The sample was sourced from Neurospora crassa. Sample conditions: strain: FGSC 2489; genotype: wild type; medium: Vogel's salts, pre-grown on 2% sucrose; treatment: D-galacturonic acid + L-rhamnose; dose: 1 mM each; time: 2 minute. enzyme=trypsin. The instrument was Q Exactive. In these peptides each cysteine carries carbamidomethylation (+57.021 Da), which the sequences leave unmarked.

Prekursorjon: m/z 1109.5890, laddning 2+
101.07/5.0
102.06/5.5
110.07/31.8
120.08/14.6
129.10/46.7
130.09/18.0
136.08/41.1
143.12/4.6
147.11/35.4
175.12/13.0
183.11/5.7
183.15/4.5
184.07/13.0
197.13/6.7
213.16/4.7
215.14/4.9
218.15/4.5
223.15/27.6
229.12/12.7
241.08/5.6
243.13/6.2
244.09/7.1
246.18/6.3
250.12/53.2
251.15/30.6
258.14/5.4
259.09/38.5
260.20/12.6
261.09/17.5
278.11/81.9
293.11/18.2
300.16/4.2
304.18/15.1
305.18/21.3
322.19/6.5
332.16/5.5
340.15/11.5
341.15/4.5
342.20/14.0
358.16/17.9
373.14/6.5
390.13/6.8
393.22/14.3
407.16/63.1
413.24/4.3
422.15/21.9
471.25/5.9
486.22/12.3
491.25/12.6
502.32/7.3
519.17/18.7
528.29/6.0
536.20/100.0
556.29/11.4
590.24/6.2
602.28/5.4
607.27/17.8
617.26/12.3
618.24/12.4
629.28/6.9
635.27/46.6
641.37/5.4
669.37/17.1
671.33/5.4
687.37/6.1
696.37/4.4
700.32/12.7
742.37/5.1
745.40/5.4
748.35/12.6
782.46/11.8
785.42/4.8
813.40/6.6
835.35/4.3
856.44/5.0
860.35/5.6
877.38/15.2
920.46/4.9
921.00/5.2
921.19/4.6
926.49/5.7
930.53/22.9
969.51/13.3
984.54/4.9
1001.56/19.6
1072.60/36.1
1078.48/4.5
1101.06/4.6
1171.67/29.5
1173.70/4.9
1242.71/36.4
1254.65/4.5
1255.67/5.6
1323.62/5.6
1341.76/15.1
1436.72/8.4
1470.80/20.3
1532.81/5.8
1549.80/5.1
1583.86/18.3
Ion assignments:
147.11	y1 +K
260.20	y2 +I
502.32	y4 +EL
745.40	y6 +NE
930.53	y8 +GK
1001.56	y9 +A
1072.60	y10 +A
1171.67	y11 +V
1242.71	y12 +A
1341.76	y13 +V
1470.80	y14 +E
278.11	b2 +NY
407.16	b3 +E
536.20	b4 +E
635.27	b5 +V
748.35	b6 +I
877.38	b7 +E
129.10	y1-H2O
130.09	y1-NH3
984.54	y9-NH3
528.29	y10-NH3^2
261.09	b2-NH3
390.13	b3-NH3
519.17	b4-NH3
617.26	b5-H2O
618.24	b5-NH3
860.35	b7-NH3
250.12	a2
607.27	a5
1101.06	prec-NH3^2
213.16	int(VI)
215.14	int(IE-CO)
229.12	int(EV)
241.08	int(EE-H2O)
243.13	int(IE)
244.09	int(NE)
259.09	int(EE)
293.11	int(YE)
300.16	int(EVA)
340.15	int(EEV-H2O)
342.20	int(EVI)
358.16	int(EEV)
373.14	int(NEE)
413.24	int(IEVA)
422.15	int(YEE)
471.25	int(EEVI)
486.22	int(NEEL)
102.06	E immonium
136.08	Y immonium
Best hit: NYEEVIEVAVAAGKNEELIK
ID confidence: almost certain
Alternatives: n/a
Modified residues: none
Calculated monoisotopic mass: 2217.1529 Da
Precursor mass error: +4.8 ppm
Share of listed intensity explained: 69%
Cleavages seen: 15 of 19
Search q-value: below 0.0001
Protein match: Clathrin heavy chain (NCU02510, Q7SHV2)
Location: 1144-1163
Measured neutral mass: 2217.163 Da
Order not fixed by the main ion series: N1-Y2, G13-K14, N15-E16, E17-L18